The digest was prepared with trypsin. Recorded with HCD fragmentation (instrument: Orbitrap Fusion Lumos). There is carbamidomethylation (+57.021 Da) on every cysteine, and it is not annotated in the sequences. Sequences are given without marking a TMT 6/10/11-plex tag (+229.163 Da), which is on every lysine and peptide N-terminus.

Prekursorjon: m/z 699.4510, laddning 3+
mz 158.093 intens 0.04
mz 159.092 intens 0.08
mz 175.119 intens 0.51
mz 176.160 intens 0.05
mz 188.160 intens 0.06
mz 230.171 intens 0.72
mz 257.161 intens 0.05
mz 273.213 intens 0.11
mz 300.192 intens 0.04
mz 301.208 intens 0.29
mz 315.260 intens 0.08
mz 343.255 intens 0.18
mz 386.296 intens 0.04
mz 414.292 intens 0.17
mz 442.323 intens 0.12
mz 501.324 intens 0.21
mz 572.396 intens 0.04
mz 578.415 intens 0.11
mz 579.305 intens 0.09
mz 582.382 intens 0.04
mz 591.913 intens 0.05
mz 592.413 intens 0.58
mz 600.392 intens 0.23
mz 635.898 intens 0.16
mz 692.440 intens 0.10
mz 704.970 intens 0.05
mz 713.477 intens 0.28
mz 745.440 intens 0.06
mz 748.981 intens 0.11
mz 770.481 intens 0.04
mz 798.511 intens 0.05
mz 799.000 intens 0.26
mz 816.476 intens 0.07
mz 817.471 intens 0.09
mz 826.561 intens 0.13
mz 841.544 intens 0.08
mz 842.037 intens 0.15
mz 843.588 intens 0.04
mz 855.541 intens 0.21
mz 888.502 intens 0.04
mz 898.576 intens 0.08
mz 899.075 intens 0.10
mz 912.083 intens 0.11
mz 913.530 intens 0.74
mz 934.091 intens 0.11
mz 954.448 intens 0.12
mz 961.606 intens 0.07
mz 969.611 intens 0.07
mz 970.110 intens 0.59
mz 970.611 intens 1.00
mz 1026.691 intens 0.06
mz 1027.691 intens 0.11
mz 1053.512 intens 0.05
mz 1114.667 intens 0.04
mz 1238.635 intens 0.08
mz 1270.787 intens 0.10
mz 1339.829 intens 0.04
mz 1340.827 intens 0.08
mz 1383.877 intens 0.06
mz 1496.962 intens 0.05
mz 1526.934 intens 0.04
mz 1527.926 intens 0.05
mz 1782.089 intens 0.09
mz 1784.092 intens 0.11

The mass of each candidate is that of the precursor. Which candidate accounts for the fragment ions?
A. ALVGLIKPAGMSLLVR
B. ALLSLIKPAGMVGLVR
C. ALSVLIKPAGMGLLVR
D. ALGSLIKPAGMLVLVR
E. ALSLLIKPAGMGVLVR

The peptide is ALSVLIKPAGMGLLVR (C). How many b and y ions does each candidate match? 10 for A, 8 for B, 24 for C, 9 for D and 10 for E.

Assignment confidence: 99%
Peak assignments:
y1-NH3 158.093
y1 175.119
intact tag 230.171
y2-NH3 257.161
a1 273.213
LSV internal 300.192
b1 301.208
a2 386.296
b2 414.292
b3 501.324
a4 572.396
b4-H2O 582.382
b7(2+) 592.413
b4 600.392
y10(2+) 635.898
y11(2+) 692.440
b10(2+) 704.970
b5 713.477
y7 745.440
y12(2+) 748.981
y13(2+) 798.511
b12(2+) 799.000
y8 816.476
b6 826.561
y14(2+) 842.037
b13(2+) 855.541
y15(2+) 898.576
y15(2+) isotope 899.075
b14(2+) 912.083
y9 913.530
y10 1270.787
y11 1383.877
y12 1496.962